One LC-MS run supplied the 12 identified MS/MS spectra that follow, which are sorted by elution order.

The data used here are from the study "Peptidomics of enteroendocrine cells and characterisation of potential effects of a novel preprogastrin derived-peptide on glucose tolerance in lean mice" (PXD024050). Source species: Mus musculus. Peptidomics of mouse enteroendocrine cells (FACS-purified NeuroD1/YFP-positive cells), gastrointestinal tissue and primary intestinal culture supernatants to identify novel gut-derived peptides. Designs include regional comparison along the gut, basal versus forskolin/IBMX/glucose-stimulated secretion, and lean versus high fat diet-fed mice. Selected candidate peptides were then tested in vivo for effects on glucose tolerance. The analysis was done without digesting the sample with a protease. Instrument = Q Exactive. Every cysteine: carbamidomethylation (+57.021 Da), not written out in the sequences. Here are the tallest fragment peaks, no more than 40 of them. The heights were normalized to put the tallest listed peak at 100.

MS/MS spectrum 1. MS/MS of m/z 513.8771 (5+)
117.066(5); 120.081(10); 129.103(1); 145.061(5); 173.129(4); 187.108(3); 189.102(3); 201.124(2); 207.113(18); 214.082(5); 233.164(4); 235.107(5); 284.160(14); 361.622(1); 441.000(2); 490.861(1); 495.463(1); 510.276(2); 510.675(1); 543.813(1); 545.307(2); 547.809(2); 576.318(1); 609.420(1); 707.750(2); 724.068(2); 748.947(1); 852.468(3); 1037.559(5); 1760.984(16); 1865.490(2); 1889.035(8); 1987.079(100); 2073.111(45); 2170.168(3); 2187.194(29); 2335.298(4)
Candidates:
* GSSFLSPEHQKAQQRKESKKPPA (90%)
Peaks accounted for:
- a2, 117.066
- imm F, 120.081
- b2, 145.061
- internal-LS-CO, 173.129
- y2, 187.108
- internal-LS, 201.124
- internal-SF-CO, 207.113
- b3-H2O, 214.082
- internal-SF, 235.107
- y3, 284.160
- precursor-H2O^5, 510.276
- y18++, 1037.559
- y15, 1760.984
- y17, 1987.079
- y19-NH3, 2170.168
- y19, 2187.194

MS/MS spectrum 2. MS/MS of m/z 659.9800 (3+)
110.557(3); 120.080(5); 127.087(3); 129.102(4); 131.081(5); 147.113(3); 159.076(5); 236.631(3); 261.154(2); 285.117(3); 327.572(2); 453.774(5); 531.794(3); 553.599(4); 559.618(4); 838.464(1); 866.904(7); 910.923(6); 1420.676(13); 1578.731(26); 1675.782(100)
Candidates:
* ASSGPGTNEDLEQRQFNK (90%)
Peaks accounted for:
- imm F, 120.080
- y1-H2O, 129.102
- y2++, 131.081
- y1, 147.113
- b2, 159.076
- y2, 261.154
- b4-H2O, 285.117
- y8++, 531.794
- y15++, 866.904
- y11, 1420.676
- y13, 1578.731
- y14, 1675.782

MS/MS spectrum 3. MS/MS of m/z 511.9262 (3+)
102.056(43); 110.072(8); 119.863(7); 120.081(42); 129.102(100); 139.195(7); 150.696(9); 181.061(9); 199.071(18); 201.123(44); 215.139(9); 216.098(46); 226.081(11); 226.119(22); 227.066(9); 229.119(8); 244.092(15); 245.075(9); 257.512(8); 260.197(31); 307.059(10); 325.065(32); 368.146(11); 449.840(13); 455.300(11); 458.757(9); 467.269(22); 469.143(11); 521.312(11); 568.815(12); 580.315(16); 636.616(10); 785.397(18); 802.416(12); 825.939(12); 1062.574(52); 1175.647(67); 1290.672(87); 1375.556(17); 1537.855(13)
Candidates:
* NEDLEQRQFNKL (99%)
Peaks accounted for:
- imm E, 102.056
- imm F, 120.081
- internal-DL-CO, 201.123
- a2, 216.098
- b2-H2O, 226.081
- b2-NH3, 227.066
- internal-DL, 229.119
- b2, 244.092
- internal-ED, 245.075
- y2, 260.197
- y7-NH3++, 458.757
- y7++, 467.269
- y4, 521.312
- y8, 1062.574
- y9, 1175.647
- y10, 1290.672

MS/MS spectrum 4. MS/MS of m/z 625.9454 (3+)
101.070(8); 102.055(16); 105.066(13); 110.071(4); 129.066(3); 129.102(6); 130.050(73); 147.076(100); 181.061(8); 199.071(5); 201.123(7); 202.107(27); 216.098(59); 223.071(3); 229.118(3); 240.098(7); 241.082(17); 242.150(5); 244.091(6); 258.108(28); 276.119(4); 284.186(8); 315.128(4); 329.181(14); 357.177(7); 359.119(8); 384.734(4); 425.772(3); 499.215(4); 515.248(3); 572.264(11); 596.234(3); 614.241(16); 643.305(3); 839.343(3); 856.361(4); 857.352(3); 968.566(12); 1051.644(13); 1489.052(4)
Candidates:
* SQLQDASSGPGTNEDLEQ (90%)
Peaks accounted for:
- imm Q, 101.070
- imm E, 102.055
- y1-H2O, 129.066
- y1-NH3, 130.050
- y1, 147.076
- b2-NH3, 199.071
- internal-DL-CO, 201.123
- b2, 216.098
- internal-DL, 229.118
- internal-QL, 242.150
- internal-QD, 244.091
- y2-H2O, 258.108
- y2, 276.119
- internal-QDA, 315.128
- b3, 329.181
- internal-LQD, 357.177
- internal-NED, 359.119
- internal-PGTNE, 499.215
- b5, 572.264
- internal-PGTNED, 614.241
- b6, 643.305

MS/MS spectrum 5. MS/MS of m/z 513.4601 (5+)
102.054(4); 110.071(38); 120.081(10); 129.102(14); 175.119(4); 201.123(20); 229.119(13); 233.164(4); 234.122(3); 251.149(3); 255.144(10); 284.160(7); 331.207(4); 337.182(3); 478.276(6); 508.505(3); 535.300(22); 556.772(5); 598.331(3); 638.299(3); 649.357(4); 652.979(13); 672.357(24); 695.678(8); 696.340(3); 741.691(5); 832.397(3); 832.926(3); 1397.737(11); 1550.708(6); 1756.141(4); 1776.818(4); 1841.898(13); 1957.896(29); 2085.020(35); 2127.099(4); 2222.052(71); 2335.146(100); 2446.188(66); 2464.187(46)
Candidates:
* VELHKDGEEEARQVAAEHGFGVR (99%)
Peaks accounted for:
- imm E, 102.054
- imm H, 110.071
- imm F, 120.081
- y1, 175.119
- a2, 201.123
- b2, 229.119
- internal-LH, 251.149
- y3, 331.207
- y4, 478.276
- y5, 535.300
- y18+++, 652.979
- y6, 672.357
- y19+++, 695.678
- y13, 1397.737
- y17, 1841.898
- y19, 2085.020
- y20, 2222.052
- y21, 2335.146
- y22-H2O, 2446.188
- y22, 2464.187

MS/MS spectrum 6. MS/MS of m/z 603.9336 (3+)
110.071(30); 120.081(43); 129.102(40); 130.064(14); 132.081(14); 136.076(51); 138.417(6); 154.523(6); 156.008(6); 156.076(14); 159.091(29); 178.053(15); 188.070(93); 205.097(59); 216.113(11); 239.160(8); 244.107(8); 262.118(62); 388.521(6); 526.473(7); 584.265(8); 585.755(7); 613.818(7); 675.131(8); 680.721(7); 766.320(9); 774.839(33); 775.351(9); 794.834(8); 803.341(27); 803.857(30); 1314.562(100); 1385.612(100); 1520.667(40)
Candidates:
* QRPRMEEEEEAYGW (90%)
Peaks accounted for:
- imm Y, 136.076
- imm W, 159.091
- y1, 205.097
- y2-H2O, 244.107
- y2, 262.118
- b9-H2O++, 584.265
- b12-NH3++, 766.320
- b12++, 774.839
- b13-NH3++, 794.834
- b13++, 803.341
- b10, 1314.562
- b11, 1385.612

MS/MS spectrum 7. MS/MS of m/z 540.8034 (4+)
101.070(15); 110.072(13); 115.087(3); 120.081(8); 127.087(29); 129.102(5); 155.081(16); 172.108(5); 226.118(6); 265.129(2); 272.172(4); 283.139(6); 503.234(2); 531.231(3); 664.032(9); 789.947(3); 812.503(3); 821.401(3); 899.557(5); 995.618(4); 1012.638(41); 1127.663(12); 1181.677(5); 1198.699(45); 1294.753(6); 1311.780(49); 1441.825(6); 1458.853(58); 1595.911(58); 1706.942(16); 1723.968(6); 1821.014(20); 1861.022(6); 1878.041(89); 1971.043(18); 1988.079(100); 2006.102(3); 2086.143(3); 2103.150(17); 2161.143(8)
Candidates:
* GPQGPQHFIADLSKKQRPR (90%)
Peaks accounted for:
- imm Q, 101.070
- imm H, 110.072
- imm F, 120.081
- a2, 127.087
- b2, 155.081
- internal-PQ, 226.118
- b3-H2O, 265.129
- y2, 272.172
- b3, 283.139
- y13-NH3++, 789.947
- y7, 899.557
- y8-NH3, 995.618
- y8, 1012.638
- y9, 1127.663
- y10-NH3, 1181.677
- y10, 1198.699
- y11-NH3, 1294.753
- y11, 1311.780
- y12-NH3, 1441.825
- y12, 1458.853
- y13, 1595.911
- y14-NH3, 1706.942
- y14, 1723.968
- y15, 1821.014
- y16-NH3, 1861.022
- y16, 1878.041
- y17-H2O, 1988.079
- y17, 2006.102
- y18-NH3, 2086.143
- y18, 2103.150

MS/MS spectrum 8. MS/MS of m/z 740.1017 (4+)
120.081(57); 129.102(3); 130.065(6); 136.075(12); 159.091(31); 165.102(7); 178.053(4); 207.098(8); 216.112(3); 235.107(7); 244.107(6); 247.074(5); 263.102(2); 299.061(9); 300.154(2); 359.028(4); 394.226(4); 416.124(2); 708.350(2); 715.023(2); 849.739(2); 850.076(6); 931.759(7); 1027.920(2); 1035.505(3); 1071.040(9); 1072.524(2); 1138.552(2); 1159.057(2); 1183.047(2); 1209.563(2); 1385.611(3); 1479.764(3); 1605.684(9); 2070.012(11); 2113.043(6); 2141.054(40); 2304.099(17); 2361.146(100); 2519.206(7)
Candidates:
* IADLSKKQRPRMEEEEEAYGWMDF-[Amidated] (90%)
Peaks accounted for:
- imm F, 120.081
- imm Y, 136.075
- imm W, 159.091
- y1, 165.102
- internal-GW-CO, 216.112
- internal-AY, 235.107
- internal-GW, 244.107
- internal-MD, 247.074
- b3, 300.154
- b21+++, 849.739
- b21+++ 13C, 850.076
- b23+++, 931.759
- b17++, 1035.505
- b18++, 1071.040
- b17, 2070.012
- a18, 2113.043
- b18, 2141.054
- b19, 2304.099
- b20, 2361.146

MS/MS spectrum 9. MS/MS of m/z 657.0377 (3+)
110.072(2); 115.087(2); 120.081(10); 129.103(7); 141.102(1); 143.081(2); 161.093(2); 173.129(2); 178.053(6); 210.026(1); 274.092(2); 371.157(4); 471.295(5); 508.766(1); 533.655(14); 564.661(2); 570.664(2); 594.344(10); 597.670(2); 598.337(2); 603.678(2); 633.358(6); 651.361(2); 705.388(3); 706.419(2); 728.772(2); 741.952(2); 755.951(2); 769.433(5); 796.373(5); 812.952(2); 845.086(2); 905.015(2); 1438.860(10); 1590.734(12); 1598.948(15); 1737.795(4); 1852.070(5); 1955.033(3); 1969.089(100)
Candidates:
* APSDPRLRQFLQKSLAAA (90%)
Peaks accounted for:
- imm F, 120.081
- a2, 141.102
- y2-H2O, 143.081
- y2, 161.093
- b4, 371.157
- y17+++, 633.358
- precursor-NH3+++, 651.361
- b12++, 705.388
- b13++, 769.433
- b14++, 812.952
- b16++, 905.015
- y14, 1598.948

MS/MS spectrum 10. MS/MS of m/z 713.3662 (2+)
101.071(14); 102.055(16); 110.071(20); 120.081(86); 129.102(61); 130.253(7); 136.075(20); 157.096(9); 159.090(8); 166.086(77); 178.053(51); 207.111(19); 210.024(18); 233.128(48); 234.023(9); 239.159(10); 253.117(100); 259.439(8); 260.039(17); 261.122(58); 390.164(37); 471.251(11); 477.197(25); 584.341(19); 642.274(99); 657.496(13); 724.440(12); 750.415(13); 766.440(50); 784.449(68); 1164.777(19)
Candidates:
* SPSAKLSIPYESF (90%)
Peaks accounted for:
- imm E, 102.055
- imm F, 120.081
- imm Y, 136.075
- a2, 157.096
- y1, 166.086
- internal-PY-CO, 233.128
- y2, 253.117
- internal-PY, 261.122
- internal-PYE, 390.164
- b5, 471.251
- internal-PYES, 477.197
- b6, 584.341
- y5, 642.274
- b8-H2O, 766.440
- b8, 784.449

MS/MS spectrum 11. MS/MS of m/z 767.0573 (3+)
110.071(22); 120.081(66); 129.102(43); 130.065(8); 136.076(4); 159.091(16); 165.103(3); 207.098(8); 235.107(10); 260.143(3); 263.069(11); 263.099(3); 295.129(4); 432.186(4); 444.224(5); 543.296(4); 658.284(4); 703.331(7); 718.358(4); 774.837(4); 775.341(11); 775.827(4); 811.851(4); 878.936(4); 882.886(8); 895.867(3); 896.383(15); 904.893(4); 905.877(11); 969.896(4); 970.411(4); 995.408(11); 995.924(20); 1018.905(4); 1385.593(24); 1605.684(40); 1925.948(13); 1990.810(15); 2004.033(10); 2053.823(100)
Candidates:
* [Acetyl]-AMKAVCVLKGDGPVQGTIHFE (90%)
Peaks accounted for:
- imm H, 110.071
- imm F, 120.081
- y2, 295.129
- y3, 432.186
- b4, 444.224
- b5, 543.296
- b6, 703.331
- y16++, 878.936

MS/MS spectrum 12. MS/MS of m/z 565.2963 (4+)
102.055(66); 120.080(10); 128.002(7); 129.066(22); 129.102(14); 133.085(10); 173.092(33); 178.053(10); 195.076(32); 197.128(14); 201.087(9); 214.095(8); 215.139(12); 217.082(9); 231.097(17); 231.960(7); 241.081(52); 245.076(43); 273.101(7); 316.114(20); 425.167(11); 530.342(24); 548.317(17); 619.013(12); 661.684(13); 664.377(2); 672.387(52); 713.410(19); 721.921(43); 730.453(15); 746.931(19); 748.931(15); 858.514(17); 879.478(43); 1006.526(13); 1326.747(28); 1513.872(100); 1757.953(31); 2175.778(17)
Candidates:
* EEELDEAVERSLQSILRKN (90%)
Peaks accounted for:
- a1, 102.055
- internal-EA-CO, 173.092
- internal-EA, 201.087
- internal-DE-CO, 217.082
- a2, 231.097
- b2-H2O, 241.081
- internal-DE, 245.076
- internal-DEA, 316.114
- y4, 530.342
- y14+++, 548.317
- y11++, 672.387
- y12-NH3++, 713.410
- y12++, 721.921
- y6, 730.453
- y13-NH3++, 748.931
- y7, 858.514
- y15++, 879.478
- y11-NH3, 1326.747
- y13, 1513.872
- y15, 1757.953